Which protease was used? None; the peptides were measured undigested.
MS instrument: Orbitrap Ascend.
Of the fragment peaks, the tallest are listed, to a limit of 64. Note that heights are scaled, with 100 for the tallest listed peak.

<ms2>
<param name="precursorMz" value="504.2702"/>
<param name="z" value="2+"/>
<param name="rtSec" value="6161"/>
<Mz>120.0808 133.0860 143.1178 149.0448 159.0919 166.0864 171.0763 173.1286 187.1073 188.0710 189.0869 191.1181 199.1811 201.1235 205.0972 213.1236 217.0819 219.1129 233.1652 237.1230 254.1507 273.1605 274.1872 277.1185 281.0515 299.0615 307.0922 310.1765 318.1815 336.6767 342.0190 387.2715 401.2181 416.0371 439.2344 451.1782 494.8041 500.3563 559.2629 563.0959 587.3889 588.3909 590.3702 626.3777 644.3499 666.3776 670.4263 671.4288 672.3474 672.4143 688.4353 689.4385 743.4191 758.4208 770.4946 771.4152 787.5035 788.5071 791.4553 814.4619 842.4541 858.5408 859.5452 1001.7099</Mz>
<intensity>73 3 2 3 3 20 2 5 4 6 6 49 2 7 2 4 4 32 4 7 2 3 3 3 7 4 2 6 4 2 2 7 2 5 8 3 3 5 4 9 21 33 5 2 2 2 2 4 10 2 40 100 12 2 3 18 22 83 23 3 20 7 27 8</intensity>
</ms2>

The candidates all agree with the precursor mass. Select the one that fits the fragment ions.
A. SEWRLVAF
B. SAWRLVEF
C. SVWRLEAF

The peptide is SEWRLVAF (A). Matching b and y ions: 9 for A, 2 for B and 6 for C.

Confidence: 99%
Identified fragments: 120.0808: F immonium; 159.0919: W immonium; 166.0864: y1; 189.0869: a2; 217.0819: b2; 237.1230: y2; 336.6767: b5++; 559.2629: b4; 644.3499: a5; 672.3474: b5; 743.4191: a6; 771.4152: b6; 791.4553: y6; 814.4619: a7; 842.4541: b7
Another precursor seems to contribute: FAVTSILRV (2+, m/z 503.31): 219.1129: b2; 274.1872: y2; 318.1815: b3; 387.2715: y3; 500.3563: y4; 587.3889: y5; 688.4353: y6; 787.5035: y7; 858.5408: y8